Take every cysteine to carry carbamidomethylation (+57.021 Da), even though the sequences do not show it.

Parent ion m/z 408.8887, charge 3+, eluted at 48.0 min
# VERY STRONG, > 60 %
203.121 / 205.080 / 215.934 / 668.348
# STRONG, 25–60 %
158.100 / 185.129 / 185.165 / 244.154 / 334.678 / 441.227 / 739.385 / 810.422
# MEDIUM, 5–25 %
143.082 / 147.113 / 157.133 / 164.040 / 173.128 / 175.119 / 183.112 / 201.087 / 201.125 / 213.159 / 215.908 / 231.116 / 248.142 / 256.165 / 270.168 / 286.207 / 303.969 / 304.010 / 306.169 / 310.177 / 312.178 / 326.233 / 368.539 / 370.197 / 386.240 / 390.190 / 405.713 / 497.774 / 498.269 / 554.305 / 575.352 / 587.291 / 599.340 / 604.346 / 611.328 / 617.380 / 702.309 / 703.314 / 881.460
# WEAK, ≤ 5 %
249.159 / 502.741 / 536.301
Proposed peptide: MVLAAAGGLEHR, probability 99%
Mods: none | Error: -0.2 ppm | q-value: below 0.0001 | Source protein: Cytochrome b-c1 complex subunit 1, mitochondrial (UQCRC1, P31800) | Precursor neutral mass: 1223.644 Da | Stretches of unproven order: M1-V2, L9-E10
Annotation: 203.121: a2, 668.348: y6, 810.422: y8, 739.385: y7, 185.129: int. LA, 185.165: int. VL-28, 334.678: y6(2+), 231.116: b2, 312.178: y2, 175.119: y1, 370.197: y7(2+), 157.133: int. LA-28, 881.460: y9, 611.328: y5, 405.713: y8(2+), 256.165: int. LAA, 213.159: int. VL, 143.082: int. AA, 497.774: y10(2+), 306.169: y5(2+), 554.305: y4, 536.301: y4-18

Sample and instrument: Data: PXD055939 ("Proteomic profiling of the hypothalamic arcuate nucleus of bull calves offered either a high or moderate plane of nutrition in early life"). The sample was obtained from Bos taurus. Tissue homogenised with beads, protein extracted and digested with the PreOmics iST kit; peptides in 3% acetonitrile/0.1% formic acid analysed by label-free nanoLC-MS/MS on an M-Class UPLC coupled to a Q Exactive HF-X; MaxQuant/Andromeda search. The digesting enzyme was trypsin. Fragmentation was carried out by HCD.